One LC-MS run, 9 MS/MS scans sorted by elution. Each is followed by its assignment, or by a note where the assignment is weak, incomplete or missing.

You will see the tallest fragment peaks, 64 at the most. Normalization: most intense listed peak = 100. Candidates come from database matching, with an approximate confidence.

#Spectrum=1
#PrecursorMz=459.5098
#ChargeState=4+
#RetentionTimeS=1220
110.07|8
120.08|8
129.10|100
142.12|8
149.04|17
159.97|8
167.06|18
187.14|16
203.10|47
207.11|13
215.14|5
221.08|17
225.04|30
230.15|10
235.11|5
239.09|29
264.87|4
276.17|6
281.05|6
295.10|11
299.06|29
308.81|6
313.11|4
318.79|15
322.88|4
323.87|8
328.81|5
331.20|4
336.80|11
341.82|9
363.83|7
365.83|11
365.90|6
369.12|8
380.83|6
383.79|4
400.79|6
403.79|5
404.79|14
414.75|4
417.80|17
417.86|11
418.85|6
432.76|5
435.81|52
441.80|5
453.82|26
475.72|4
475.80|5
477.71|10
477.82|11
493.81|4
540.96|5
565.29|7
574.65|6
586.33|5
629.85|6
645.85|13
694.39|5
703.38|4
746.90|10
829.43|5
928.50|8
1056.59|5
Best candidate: LTKSFSGKKGHVSFKPS
Est. probability: 99%
PTMs: none | Calculated mass: 1834.0101 Da | Error: -0.0 ppm | Cleavages seen: 9 of 16 | From protein: Inter-alpha-trypsin inhibitor heavy chain H3 (ITIH3, Q06033) | Taxon: Homo sapiens | Stretches of unproven order: S6-H11, S13-F14, P16-S17
What each peak is:
y2	203.10
a2	187.14
y14++	746.90
imm. F	120.08
imm. H	110.07
y5	565.29
y12++	629.85
y16+++	574.65
y15+++	540.96
b11++	586.33
b2	215.14
y3	331.20
y13++	703.38

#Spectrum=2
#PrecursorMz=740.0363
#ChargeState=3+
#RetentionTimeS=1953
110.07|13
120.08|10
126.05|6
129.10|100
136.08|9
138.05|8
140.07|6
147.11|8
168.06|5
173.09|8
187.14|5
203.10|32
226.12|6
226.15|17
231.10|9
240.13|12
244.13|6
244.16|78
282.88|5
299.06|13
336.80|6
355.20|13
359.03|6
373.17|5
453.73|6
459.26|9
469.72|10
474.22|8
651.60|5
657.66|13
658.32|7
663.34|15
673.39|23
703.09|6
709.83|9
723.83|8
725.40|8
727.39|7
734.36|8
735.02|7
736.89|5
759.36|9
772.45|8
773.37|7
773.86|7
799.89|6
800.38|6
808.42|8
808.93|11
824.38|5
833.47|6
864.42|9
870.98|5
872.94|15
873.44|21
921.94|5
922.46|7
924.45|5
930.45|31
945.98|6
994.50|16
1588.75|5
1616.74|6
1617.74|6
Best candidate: TEKDEYACRVNHVTLSQPK
Est. probability: 99%
PTMs: none | Calculated mass: 2217.0848 Da | Error: +1.0 ppm | Cleavages seen: 9 of 18 | From protein: Beta-2-microglobulin (B2M, P61769) | Taxon: Homo sapiens | Stretches of unproven order: T1-E2, Y6-H12, T14-L15, S16-Q17
What each peak is:
y1-H2O	129.10
y2	244.16
a2	203.10
y16++	930.45
y6	673.39
y15++ iso1	873.44
y2-H2O	226.15
y17++	994.50
y15++	872.94
y17+++	663.34
y3-NH3	355.20
imm. H	110.07
y14++ iso1	808.93
y4	459.26
b2	231.10
y15-NH3++	864.42
imm. Y	136.08
prec-NH3+++	734.36
b4	474.22
y1	147.11
y7	772.45
y14++	808.42
b12++	723.83
internal QP	226.12
internal KD	244.13
internal EKD	373.17
y16-NH3++	921.94

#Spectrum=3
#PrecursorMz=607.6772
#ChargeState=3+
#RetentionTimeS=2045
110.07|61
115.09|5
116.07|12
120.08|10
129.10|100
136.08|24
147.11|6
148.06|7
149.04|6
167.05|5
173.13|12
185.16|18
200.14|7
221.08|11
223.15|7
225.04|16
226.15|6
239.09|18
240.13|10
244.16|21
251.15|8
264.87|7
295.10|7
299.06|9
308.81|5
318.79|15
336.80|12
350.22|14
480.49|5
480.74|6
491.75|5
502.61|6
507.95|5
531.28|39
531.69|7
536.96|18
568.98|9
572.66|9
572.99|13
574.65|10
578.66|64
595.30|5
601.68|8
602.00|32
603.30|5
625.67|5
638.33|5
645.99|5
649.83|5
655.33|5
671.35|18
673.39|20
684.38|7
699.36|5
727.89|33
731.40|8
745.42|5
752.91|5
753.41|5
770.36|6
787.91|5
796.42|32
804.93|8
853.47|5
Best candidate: VLHLLRYRNWHARS
Est. probability: 60%
What each peak is:
imm. H	110.07
y11-NH3++	727.89
y12-NH3++	796.42
prec-NH3+++	602.00
imm. Y	136.08
a2	185.16
y12+++	536.96
y10-NH3++	671.35
b3	350.22
y13+++	574.65
y12++	804.93
prec-H2O+++	601.68
y6	770.36

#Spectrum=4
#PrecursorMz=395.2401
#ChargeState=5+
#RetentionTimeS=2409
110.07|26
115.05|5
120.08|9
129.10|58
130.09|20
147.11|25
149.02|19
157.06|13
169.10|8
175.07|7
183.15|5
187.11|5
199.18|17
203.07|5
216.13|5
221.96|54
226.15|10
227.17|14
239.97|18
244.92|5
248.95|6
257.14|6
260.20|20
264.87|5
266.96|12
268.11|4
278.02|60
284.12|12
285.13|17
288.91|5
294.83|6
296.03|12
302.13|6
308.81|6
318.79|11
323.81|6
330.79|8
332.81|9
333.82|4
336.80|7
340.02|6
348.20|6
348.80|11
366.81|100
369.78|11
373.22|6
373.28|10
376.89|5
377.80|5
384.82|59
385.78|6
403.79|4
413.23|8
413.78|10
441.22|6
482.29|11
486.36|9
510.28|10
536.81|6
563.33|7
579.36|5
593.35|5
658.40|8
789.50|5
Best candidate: VSDPKFHPLHSKIIIIK
Est. probability: 90%
PTMs: none | Calculated mass: 1971.1670 Da | Error: -1.4 ppm | Cleavages seen: 6 of 16 | From protein: Insulin-like growth factor-binding protein 3 (IGFBP3, P17936) | Taxon: Homo sapiens | Stretches of unproven order: V1-S2, P4-I13
What each peak is:
y1-H2O	129.10
imm. H	110.07
y1	147.11
y1-NH3	130.09
y2	260.20
b3-H2O	284.12
y3	373.28
imm. F	120.08
y4	486.36
b2-H2O	169.10
b3	302.13
b2	187.11

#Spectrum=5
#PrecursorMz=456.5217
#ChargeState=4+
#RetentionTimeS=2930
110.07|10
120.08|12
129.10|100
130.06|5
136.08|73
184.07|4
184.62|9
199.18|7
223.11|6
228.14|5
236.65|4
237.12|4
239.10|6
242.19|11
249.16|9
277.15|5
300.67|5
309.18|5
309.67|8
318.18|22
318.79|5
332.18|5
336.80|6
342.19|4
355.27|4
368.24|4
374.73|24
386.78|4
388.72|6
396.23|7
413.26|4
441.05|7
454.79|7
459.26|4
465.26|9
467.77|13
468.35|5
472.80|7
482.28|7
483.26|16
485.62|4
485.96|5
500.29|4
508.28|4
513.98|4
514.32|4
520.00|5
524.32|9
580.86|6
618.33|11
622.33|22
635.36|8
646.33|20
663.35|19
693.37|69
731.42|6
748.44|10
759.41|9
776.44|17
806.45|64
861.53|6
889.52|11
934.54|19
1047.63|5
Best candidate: KRGASYILKLANRLYG
Est. probability: 99%
PTMs: none | Calculated mass: 1822.0577 Da | Error: -0.0 ppm | Cleavages seen: 10 of 15 | From protein: Leukocyte elastase inhibitor (SERPINB1, P30740) | Taxon: Homo sapiens | Stretches of unproven order: K1-A4, R13-L14, Y15-G16
What each peak is:
imm. Y	136.08
y6	693.37
y7	806.45
y5	622.33
b6-NH3	646.33
y8	934.54
b6	663.35
b7	776.44
b5-NH3	483.26
y8++	467.77
internal LK	242.19
b8	889.52
a7	748.44
y9++	524.32
internal YI-CO	249.16
b7-NH3	759.41
a6	635.36
b4-NH3	396.23
b5-H2O	482.28
b7++	388.72
a8	861.53
y2	239.10
y10++	580.86
internal ILKL	468.35
b6++	332.18
internal YI	277.15
y9	1047.63
internal ANR	342.19
y4	508.28
internal ILK	355.27
b5	500.29
b4	413.26
y8-NH3++	459.26

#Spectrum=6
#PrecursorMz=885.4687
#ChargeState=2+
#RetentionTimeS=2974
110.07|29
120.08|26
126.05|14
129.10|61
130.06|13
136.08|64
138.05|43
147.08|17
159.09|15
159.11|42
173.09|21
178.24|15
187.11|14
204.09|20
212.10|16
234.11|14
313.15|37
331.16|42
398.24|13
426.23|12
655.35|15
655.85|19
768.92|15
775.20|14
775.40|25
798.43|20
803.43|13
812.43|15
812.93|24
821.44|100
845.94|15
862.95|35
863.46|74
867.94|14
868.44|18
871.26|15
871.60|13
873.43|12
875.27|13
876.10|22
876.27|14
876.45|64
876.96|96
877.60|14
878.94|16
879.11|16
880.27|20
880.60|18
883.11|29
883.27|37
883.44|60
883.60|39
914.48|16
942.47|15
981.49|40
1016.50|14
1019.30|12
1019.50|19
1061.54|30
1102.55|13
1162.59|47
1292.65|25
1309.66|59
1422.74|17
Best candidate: ATGTIFTFRSARLNSQ
Est. probability: 90%
PTMs: none | Calculated mass: 1768.9220 Da | Error: +0.5 ppm | Cleavages seen: 6 of 15 | From protein: Plasma serine protease inhibitor (SERPINA5, P05154) | Taxon: Homo sapiens | Stretches of unproven order: A1-T2, G3-T4, I5-R9, S10-R12, L13-N14
What each peak is:
prec-H2O++ iso1	876.96
prec-H2O++	876.45
y11-NH3	1309.66
y10-NH3	1162.59
b4	331.16
b4-H2O	313.15
y9-NH3	1061.54
imm. F	120.08
y7	775.40
b15++ iso1	812.93
b2	173.09
b12++ iso1	655.85
y1	147.08
y12-NH3	1422.74
b3-H2O	212.10
y8-NH3	914.48
b12++	655.35
b14++	768.92
b15++	812.43
y2	234.11
b5-H2O	426.23

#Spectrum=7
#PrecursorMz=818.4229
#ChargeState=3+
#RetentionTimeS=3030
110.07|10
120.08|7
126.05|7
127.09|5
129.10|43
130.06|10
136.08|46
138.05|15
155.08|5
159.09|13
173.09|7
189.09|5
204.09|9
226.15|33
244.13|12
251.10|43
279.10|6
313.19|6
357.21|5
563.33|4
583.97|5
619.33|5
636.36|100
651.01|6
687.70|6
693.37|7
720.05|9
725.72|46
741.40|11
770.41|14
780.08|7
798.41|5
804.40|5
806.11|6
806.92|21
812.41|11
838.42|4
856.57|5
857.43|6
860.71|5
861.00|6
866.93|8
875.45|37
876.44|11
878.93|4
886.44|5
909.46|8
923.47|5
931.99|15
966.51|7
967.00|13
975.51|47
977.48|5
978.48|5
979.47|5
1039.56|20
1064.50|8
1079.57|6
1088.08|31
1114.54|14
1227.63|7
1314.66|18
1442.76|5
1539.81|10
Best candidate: DYPKSLHMYANRLLDHRVPQ
Est. probability: 90%
PTMs: none | Calculated mass: 2452.2434 Da | Error: +1.4 ppm | Cleavages seen: 10 of 19 | From protein: Apolipoprotein B-100 (APOB, P04114) | Taxon: Homo sapiens | Stretches of unproven order: Y9-D15, H16-V18, P19-Q20
What each peak is:
y5	636.36
y16++	975.51
imm. Y	136.08
y18+++	725.72
a2	251.10
y14++	875.45
internal PK	226.15
y18++	1088.08
y13++	806.92
y17++	1039.56
y15++	931.99
y16-NH3++	967.00
y2	244.13
prec-H2O+++	812.41
y12++	741.40
imm. H	110.07
y14-NH3++	866.93
b15++	909.46
y19+++	780.08
y17+++	693.37
y16-H2O++	966.51
b2	279.10
internal PKS	313.19
y18-NH3++	1079.57
y5-NH3	619.33
y13-NH3++	798.41
internal PKSLH	563.33

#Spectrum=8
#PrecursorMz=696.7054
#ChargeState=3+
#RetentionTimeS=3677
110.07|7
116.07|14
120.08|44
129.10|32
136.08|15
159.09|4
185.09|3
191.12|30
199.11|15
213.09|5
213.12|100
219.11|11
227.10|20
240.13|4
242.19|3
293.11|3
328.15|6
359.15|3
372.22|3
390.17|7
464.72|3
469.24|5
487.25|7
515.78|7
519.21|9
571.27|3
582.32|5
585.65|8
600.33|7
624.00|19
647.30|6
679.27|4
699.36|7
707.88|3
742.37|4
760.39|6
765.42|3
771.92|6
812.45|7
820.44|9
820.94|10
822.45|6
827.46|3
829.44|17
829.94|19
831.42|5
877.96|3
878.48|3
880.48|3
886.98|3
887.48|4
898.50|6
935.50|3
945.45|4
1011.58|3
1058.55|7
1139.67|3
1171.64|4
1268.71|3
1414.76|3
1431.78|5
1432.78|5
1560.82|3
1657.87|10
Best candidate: FAPEYEKIANILKDKDPP
Est. probability: 99%
PTMs: none | Calculated mass: 2087.0939 Da | Error: +0.2 ppm | Cleavages seen: 9 of 17 | From protein: Protein disulfide-isomerase A4 (PDIA4, P13667) | Taxon: Homo sapiens | Stretches of unproven order: F1-A2, Y5-I11, D14-K15
What each peak is:
y2	213.12
imm. F	120.08
a2	191.12
internal PE	227.10
y16+++	624.00
imm. Y	136.08
internal PE-CO	199.11
y1	116.07
b2	219.11
internal PEYE	519.21
internal KDKD	487.25
internal PEY	390.17
y6	699.36
y7	812.45
internal PEYEK	647.30
y14++	822.45
y3	328.15
internal PEYEKI	760.39
internal DP	213.09
y15++ iso1	887.48
y5	571.27
y15++	886.98
y15-H2O++	877.96
internal DP-CO	185.09
internal KI	242.19
y16++	935.50
internal EY	293.11
internal KDK	372.22
internal DKD	359.15

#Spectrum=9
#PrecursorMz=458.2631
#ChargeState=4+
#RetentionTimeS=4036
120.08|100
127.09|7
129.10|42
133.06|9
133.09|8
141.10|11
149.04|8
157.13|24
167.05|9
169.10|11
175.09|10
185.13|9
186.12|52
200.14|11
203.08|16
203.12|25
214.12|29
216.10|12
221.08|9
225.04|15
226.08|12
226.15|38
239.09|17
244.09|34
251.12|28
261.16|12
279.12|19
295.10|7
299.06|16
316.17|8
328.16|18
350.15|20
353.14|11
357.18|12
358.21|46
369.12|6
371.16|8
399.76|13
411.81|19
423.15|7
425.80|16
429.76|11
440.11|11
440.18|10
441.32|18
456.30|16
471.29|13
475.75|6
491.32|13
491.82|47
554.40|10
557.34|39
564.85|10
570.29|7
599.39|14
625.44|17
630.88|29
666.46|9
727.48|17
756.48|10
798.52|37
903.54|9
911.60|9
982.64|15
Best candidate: NVNEIFMAIAKKLPKN
Est. probability: 99%
PTMs: none | Calculated mass: 1829.0233 Da | Error: -0.0 ppm | Cleavages seen: 13 of 15 | Stretches of unproven order: N1-V2, E4-I5
What each peak is:
imm. F	120.08
a2	186.12
y9++	491.82
y3	358.21
y10++	557.34
internal PK	226.15
y7	798.52
internal NE	244.09
b2	214.12
y11++	630.88
internal FM-CO	251.12
internal AI-CO	157.13
internal FMA	350.15
internal FM	279.12
internal IAKK	441.32
b3	328.16
y6	727.48
internal MA	203.08
y8++	456.30
y9	982.64
y5	599.39
y4	471.29
y7++	399.76
internal NE-CO	216.10
internal NE-H2O	226.08
internal NEI	357.18
y2	261.16
internal AK	200.14
b4-NH3	440.18
internal MA-CO	175.09
internal AI	185.13
y8	911.60
y1	133.06
internal MAI	316.17
b5	570.29

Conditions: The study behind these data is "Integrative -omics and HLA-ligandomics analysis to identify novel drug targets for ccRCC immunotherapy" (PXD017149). The origin of the sample is Homo sapiens. Recorded for this sample: material: tumor tissue; clinical group: clear cell renal cell carcinoma; extract: HLA class II peptides (Tü39 and L243 immunoprecipitation). The peptides were measured without protease digestion. Instrument: LTQ Orbitrap (fragmentation by HCD).